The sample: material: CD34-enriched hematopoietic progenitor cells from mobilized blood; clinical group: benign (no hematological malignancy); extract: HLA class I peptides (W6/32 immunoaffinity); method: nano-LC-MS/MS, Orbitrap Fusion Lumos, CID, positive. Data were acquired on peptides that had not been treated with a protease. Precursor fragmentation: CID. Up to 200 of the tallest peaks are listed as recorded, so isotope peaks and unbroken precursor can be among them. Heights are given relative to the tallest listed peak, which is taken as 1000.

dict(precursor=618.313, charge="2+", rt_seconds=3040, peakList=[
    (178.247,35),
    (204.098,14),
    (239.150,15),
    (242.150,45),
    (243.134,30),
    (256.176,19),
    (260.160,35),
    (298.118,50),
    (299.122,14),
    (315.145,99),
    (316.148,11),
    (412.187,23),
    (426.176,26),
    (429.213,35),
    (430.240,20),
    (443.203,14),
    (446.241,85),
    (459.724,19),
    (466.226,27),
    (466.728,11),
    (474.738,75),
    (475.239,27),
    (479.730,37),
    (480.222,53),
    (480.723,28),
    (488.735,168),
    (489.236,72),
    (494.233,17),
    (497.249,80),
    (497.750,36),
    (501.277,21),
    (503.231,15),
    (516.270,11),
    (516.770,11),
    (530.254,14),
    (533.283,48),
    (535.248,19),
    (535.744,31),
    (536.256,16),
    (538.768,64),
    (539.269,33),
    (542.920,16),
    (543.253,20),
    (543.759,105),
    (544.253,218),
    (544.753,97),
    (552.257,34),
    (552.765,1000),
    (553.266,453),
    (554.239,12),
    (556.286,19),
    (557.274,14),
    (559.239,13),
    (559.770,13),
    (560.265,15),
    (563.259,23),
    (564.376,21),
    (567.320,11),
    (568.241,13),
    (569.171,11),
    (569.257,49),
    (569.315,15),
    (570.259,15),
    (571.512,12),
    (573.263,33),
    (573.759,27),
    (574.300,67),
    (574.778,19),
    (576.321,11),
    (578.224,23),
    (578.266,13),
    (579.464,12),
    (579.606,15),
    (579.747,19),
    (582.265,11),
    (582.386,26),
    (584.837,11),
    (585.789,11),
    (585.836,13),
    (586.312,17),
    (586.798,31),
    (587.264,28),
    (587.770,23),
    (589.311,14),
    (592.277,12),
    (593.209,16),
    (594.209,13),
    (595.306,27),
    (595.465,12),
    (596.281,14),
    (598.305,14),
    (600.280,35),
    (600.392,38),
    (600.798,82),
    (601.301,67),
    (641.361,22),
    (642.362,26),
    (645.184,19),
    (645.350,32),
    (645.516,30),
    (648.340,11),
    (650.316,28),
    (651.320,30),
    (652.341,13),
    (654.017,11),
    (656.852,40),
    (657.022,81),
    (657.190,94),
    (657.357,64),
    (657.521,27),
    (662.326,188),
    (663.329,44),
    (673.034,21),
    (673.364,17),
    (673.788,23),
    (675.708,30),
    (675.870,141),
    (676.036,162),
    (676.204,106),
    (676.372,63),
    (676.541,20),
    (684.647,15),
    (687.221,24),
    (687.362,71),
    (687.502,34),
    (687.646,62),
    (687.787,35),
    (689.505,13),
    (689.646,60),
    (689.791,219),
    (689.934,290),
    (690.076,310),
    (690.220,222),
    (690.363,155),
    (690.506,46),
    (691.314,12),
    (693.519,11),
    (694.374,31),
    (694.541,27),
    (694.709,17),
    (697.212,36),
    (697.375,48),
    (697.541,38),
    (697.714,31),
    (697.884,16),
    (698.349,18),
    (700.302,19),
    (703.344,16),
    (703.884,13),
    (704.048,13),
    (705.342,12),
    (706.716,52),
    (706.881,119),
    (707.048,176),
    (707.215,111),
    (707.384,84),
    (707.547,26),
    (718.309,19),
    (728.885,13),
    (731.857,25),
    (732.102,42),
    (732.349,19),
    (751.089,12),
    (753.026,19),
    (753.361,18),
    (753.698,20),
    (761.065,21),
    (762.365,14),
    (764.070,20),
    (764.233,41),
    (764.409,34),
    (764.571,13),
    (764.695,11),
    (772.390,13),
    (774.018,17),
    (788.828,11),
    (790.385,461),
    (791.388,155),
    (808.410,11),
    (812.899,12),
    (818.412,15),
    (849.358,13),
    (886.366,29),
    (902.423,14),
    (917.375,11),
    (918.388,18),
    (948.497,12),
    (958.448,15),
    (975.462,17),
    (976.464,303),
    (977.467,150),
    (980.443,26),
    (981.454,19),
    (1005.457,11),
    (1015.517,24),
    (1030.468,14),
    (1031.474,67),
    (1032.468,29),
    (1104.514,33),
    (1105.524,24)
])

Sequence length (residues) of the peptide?
The peptide has 9 residues.

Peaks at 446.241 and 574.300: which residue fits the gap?
Gap of 128.059 observed, consistent with residue mass 128.059 for glutamine (Q).

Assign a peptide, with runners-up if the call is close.
VRNYEQWQL (99%)

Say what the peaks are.
mz,ion
260.16,y2 +QL
446.24,y3 +W
574.30,y4 +Q
703.34,y5 +E
980.44,y7 +NY
256.18,b2 +VR
533.28,b4 +NY
662.33,b5 +E
790.39,b6 +Q
976.46,b7 +W
488.74,b7^2+
1104.51,b8 +Q
552.77,b8^2+
242.15,y2-H2O
243.13,y2-NH3
429.21,y3-NH3
556.29,y4-H2O
557.27,y4-NH3
559.77,y8-H2O^2+
560.27,y8-NH3^2+
239.15,b2-NH3
958.45,b7-H2O
479.73,b7-H2O^2+
480.22,b7-NH3^2+
543.76,b8-H2O^2+
544.25,b8-NH3^2+
443.20,int QWQ
563.26,int RNYE
480.72,b7-NH3^2+ isotope
489.24,b7^2+ isotope
544.75,b8-NH3^2+ isotope
553.27,b8^2+ isotope
663.33,b5 isotope
791.39,b6 isotope
977.47,b7 isotope
981.45,y7 isotope
1105.52,b8 isotope

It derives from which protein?
E3 ubiquitin-protein ligase Itchy homolog (ITCH, Q96J02), residues 394 to 402.

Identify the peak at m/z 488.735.
m/z: 488.735 | Ion: b7^2+ | Description: the first 7 residues (VRNYEQW), charge 2+

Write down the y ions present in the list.
y2, y3, y4, y5 and y7.